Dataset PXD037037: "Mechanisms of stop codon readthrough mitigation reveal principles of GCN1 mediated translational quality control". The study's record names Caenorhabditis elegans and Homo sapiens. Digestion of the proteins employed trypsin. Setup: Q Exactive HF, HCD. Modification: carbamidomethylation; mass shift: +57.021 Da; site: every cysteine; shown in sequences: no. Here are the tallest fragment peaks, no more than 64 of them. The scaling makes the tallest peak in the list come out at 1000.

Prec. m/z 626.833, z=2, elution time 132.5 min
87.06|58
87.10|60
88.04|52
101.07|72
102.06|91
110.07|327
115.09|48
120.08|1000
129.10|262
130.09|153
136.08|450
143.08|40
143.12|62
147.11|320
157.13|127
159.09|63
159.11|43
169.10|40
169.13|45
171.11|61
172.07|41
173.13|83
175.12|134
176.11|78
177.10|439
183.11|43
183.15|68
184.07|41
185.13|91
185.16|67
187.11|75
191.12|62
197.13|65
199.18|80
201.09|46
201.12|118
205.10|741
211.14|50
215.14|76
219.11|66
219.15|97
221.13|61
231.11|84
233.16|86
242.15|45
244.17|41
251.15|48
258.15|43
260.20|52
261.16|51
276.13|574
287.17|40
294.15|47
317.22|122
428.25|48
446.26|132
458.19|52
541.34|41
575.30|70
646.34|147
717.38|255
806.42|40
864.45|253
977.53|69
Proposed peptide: GFALFAAEEGIK
Probability correct: 99%
PTMs: none
Elemental formula: C59H89N13O17
Intensity explained: 66%
Cleavages seen: 10 of 11
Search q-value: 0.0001
Protein match: Phosphorylase b kinase regulatory subunit (CELE_Y67D8A.2, H2L0I6)
Protein positions: 1080-1091
Measured neutral mass: 1251.651 Da
Stretches of unproven order: G1-F2
Fragment ions: 120.08 [imm. F] | 205.10 [b2] | 276.13 [b3] | 177.10 [a2] | 147.11 [y1] | 129.10 [y1-H2O] | 717.38 [y7] | 864.45 [y8] | 130.09 [y1-NH3] | 646.34 [y6] | 446.26 [y4] | 157.13 [AL-CO internal] | 317.22 [y3] | 102.06 [imm. E] | 185.13 [AL internal] | 233.16 [LF-CO internal] | 575.30 [y5] | 977.53 [y9] | 219.11 [FA internal] | 143.12 [GI-CO internal] | 191.12 [FA-CO internal] | 171.11 [GI internal] | 260.20 [y2] | 261.16 [LF internal] | 428.25 [y4-H2O] | 115.09 [AA-CO internal] | 201.09 [AE internal] | 143.08 [AA internal]